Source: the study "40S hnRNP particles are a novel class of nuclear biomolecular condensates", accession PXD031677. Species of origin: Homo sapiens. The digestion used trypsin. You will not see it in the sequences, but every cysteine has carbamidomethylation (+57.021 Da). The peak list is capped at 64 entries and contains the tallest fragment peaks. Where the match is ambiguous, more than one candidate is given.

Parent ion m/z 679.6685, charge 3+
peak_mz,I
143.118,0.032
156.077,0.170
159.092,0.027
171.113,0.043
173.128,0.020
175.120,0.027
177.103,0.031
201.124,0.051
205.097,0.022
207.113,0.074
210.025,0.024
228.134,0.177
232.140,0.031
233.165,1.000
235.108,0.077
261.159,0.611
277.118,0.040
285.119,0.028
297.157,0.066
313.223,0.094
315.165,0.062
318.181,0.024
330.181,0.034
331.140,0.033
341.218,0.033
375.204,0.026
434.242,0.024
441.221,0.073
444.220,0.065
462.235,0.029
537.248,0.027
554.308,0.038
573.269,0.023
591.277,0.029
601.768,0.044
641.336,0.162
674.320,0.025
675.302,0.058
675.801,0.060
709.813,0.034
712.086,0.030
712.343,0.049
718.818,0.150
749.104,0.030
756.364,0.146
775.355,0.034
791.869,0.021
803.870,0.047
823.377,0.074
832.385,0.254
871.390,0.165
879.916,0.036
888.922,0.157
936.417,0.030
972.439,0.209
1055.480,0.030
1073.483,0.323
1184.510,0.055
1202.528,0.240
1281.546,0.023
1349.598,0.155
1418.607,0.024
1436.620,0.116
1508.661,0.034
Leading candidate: LFIGGLSFETTDDSLREH, almost certain
Modified residues: none
Elemental formula: C90H137N23O31
Precursor error: -0.7 ppm
Matched intensity: 87%
From protein: Heterogeneous nuclear ribonucleoprotein A3 (HNRNPA3, P51991)
Species: Homo sapiens
Neutral mass: 2035.984 Da
Cleavage: one end was not made by the enzyme
Residues whose order the peaks leave open: L1-F2
Labelled peaks: 143.118 (int IG-CO); 156.077 (y1); 171.113 (int IG); 173.128 (int LS-CO); 201.124 (int LS); 207.113 (int SF-CO); 228.134 (int IGG); 233.165 (a2); 235.108 (int SF); 261.159 (b2); 277.118 (int FE); 285.119 (y2); 315.165 (int GGLS); 318.181 (int FIG); 341.218 (int IGGL); 375.204 (int FIGG); 441.221 (y3); 537.248 (y9^2+); 554.308 (y4); 601.768 (y10^2+); 641.336 (y5); 675.302 (y11^2+); 675.801 (y11^2+ iso1); 709.813 (y12-H2O^2+); 718.818 (y12^2+); 756.364 (y6); 775.355 (y13^2+); 803.870 (y14^2+); 823.377 (y15-H2O^2+); 832.385 (y15^2+); 871.390 (y7); 879.916 (y16-H2O^2+); 888.922 (y16^2+); 972.439 (y8); 1055.480 (y9-H2O); 1073.483 (y9); 1184.510 (y10-H2O); 1202.528 (y10); 1349.598 (y11); 1418.607 (y12-H2O); 1436.620 (y12)